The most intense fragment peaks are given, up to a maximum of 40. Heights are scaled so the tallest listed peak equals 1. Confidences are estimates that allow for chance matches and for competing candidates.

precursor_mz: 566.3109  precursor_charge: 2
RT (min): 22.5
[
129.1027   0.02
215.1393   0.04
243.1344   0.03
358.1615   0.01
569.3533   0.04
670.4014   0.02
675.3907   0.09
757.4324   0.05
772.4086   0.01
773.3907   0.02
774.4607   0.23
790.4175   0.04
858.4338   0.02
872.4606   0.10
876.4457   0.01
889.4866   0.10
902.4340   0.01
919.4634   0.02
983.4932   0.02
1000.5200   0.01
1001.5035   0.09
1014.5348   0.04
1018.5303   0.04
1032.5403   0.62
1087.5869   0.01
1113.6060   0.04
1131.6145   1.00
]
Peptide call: IEDSTGVRRV
Confidence in the match: secure, 99%
Close rivals: none found
Modified residues: none; Calculated monoisotopic mass: 1130.6044 Da; Mass error: +2.5 ppm; Matched intensity: 67%; Backbone bonds with an ion: 5 of 9; Protein: Fibronectin type III domain-containing protein 3B (FNDC3B, Q53EP0); Location: 90-99; Stretches of unproven order: S4-R8
Fragment ions: 774.4607 -> y7; 889.4866 -> y8 +D; 1018.5303 -> y9 +E; 243.1344 -> b2 +IE; 358.1615 -> b3 +D; 858.4338 -> b8; 1014.5348 -> b9 +R; 569.3533 -> y5-NH3; 670.4014 -> y6-NH3; 757.4324 -> y7-NH3; 872.4606 -> y8-NH3; 1000.5200 -> y9-H2O; 1001.5035 -> y9-NH3; 215.1393 -> a2; 1131.6145 -> prec

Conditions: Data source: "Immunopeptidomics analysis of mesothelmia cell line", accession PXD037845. This sample is of Homo sapiens origin. Digestion: none; peptides measured without protease treatment. Instrument for these spectra: Orbitrap Fusion.